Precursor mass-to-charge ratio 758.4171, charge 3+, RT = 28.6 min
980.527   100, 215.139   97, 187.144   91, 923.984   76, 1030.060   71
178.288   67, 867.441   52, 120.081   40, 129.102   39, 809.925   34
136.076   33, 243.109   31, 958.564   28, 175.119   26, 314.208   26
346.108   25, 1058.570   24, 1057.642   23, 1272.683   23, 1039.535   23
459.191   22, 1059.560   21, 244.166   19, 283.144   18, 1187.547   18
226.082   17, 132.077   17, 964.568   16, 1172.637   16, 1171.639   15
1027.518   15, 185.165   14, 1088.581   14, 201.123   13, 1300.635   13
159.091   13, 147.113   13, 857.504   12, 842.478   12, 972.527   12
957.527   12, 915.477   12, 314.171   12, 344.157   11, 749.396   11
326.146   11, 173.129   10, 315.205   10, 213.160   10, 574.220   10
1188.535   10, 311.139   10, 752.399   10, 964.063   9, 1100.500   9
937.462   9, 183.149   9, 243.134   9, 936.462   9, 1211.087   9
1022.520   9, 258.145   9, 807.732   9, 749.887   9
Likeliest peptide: TLVLLDNLNVRDTHSLFFR
Reliability: 90%
Chemical formula: C103H165N29O29; Calculated mass: 2272.2328 Da; Precursor error: -1.5 ppm; Cleavages seen: 6 of 18; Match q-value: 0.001; Neutral mass: 2272.229 Da; Stretches of unproven order: T1-L2, N7-F18
Explained peaks: 980.527 is y16²⁺ | 215.139 is b2 | 187.144 is a2 | 923.984 is y15²⁺ | 1030.060 is y17²⁺ | 867.441 is y14²⁺ | 120.081 is imm F | 809.925 is y13²⁺ | 175.119 is y1 | 314.208 is b3 | 185.165 is internal LV-CO | 201.123 is internal SL | 915.477 is y15-NH3²⁺ | 326.146 is internal THS | 173.129 is internal SL-CO | 213.160 is internal LV

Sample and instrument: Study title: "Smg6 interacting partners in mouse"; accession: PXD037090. Sample origin: Mus musculus. Adult mouse testis lysate in nondenaturing buffer; IP with anti-SMG6, anti-SMG7 or rabbit IgG on Dynabeads Protein G; washed; nanoLC (C18, 30 min gradient) Orbitrap MS with HCD data-dependent acquisition. Sample details: material: chromatoid body from testis; genotype: control (Smg6 floxed, Ngn3-Cre negative); extract: DDX4 immunoprecipitation (chromatoid body isolation). The peptides result from digestion with trypsin. For these measurements the instrument was LTQ Orbitrap Elite and fragmentation was done by HCD.